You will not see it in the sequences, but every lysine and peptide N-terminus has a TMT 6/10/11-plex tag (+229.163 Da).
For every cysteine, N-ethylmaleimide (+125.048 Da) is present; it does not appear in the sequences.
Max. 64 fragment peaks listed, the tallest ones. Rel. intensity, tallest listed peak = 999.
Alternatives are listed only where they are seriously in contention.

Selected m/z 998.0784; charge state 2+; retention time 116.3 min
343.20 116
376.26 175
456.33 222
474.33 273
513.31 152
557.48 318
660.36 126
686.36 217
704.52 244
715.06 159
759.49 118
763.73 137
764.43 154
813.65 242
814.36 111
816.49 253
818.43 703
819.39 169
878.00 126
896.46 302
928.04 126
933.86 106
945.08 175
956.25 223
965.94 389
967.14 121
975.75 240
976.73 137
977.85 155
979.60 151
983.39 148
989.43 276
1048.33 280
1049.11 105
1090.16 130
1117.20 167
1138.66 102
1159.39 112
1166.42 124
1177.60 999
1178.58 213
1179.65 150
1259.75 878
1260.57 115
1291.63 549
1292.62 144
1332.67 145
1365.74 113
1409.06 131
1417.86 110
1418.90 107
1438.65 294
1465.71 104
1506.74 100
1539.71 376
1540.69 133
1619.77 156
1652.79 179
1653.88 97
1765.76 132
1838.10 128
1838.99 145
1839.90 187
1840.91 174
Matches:
1. LLTFNPTYCVLK [confident, 99%]
Molecular formula: C89[13C]8H153N17[15N]2O23S; Theoretical neutral mass: 1994.1317 Da; Error: +5.3 ppm; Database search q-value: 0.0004; Source protein: Ubiquitin conjugation factor E4 A (Ube4a, E9Q735); Location: 457-468; Taxon: Mus musculus; Residues the ladder does not order: P6-T7, C9-V10
Peak assignments: b1 343.20 | y1 376.26 | b2 456.33 | b3 557.48 | b4-H2O 686.36 | b4 704.52 | y4 816.49 | b5 818.43 | b5 isotope 819.39 | y5 979.60 | y7 1177.60 | y7 isotope 1178.58 | b8 1179.65 | y8 1291.63 | y8 isotope 1292.62 | y9 1438.65 | b10 1506.74 | y10 1539.71 | y10 isotope 1540.69 | b11 1619.77 | y11 1652.79 | y11 isotope 1653.88

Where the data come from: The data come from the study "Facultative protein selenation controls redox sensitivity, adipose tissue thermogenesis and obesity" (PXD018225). Material from Mus musculus was analysed. The study developed a mass spectrometric method to detect selenium incorporated into proteins in place of sulfur, focusing on thermogenic adipose tissue in mice. It examined facultative selenocysteine incorporation at cysteine sites such as UCP1 C253 and the effect of dietary selenium supplementation. Proteolysis was carried out with trypsin. The fragmentation method was CID, and the measurements were made on LTQ Orbitrap Velos. The fragment scans are low resolution (about ±0.5 m/z).